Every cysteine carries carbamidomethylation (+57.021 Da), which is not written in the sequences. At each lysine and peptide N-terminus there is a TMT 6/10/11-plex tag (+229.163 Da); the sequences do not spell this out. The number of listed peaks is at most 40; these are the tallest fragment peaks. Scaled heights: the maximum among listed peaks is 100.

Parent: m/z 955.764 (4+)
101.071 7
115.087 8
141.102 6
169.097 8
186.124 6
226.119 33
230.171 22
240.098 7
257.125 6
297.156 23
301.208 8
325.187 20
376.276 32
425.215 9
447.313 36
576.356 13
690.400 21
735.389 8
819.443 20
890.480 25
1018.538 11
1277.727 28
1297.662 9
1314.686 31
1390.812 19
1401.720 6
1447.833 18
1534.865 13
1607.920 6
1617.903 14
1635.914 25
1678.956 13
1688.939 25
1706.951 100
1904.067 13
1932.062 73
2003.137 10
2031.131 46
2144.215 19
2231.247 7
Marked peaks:
ion	m/z
imm(Q)	101.071
int(AP-CO)	141.102
int(AP)	169.097
int(PQ)	226.119
intact tag	230.171
int(QQ)	257.125
int(APQ)	297.156
b1	301.208
int(PQV)	325.187
y1	376.276
int(PAQQ)	425.215
y2	447.313
y3	576.356
y4	690.400
b5	735.389
y5	819.443
y6	890.480
y7	1018.538
b8	1277.727
y10-NH3	1297.662
y10	1314.686
b9	1390.812
y11	1401.720
b10	1447.833
b11	1534.865
a12	1607.920
b12-H2O	1617.903
b12	1635.914
a13	1678.956
b13-H2O	1688.939
b13	1706.951
a15	1904.067
b15	1932.062
a16	2003.137
b16	2031.131
b17	2144.215
b18	2231.247
Assignment: AFTGEGQKLGSTAPQVLSTSSPAQQAENEAK
Confidence in the match: near certain
Modifications: only the fixed ones | Formula: C156[13C]12H274N41[15N]3O56 | Calculated monoisotopic mass: 3819.0259 Da | Intensity explained: 97%

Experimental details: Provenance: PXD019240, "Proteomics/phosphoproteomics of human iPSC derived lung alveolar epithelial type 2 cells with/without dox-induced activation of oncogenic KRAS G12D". Sample origin: Homo sapiens. Protease for the digest: trypsin. Acquisition was done on Q Exactive HF-X. The peak lists were processed by MaxQuant, which moves fragments of known charge to their 1+ m/z.